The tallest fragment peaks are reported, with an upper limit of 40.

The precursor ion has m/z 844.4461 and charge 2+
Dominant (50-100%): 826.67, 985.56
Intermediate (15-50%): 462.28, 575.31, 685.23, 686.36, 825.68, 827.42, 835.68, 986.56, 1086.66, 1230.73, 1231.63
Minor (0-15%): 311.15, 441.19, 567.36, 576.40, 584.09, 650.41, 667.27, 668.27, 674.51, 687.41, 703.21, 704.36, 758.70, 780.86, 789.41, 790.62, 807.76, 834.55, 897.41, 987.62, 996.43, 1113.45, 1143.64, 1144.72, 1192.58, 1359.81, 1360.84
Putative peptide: QSIESGTPVDVLSSLR - weak or QSIESGTPVDVISSLR - weak
The sequence fits with Ile and with Leu.
Measured neutral mass: 1686.878 Da
Matched peaks, assuming the first: b3-18 = 311.15 | b4-17 = 441.19 | y4 = 462.28 | y5 = 575.31 | y5 iso1 = 576.40 | y6 = 674.51 | b7-18 = 685.23 | b7-17 = 686.36 | b7 = 703.21 | y7 = 789.41 | prec-18(2+) = 835.68 | y9 = 985.56 | y9 iso1 = 986.56 | b10-18 = 996.43 | y10 = 1086.66 | b11 = 1113.45 | y11 = 1143.64 | y11 iso1 = 1144.72 | y12 = 1230.73 | y12 iso1 = 1231.63 | y13 = 1359.81 | y13 iso1 = 1360.84

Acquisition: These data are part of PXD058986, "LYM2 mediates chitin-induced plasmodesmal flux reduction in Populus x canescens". Organism: Populus tremula x Populus alba. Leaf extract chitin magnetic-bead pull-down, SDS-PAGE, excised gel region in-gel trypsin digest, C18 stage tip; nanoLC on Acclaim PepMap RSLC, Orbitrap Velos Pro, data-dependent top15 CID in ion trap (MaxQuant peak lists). The sample: strain: INRA 717-1B4; material: leaf; extract: chitin bead affinity pull-down, SDS-PAGE gel slice in-gel tryptic digest. The digestion used trypsin. The instrument used was LTQ Orbitrap Velos. Fragment m/z values are accurate only to about 0.5.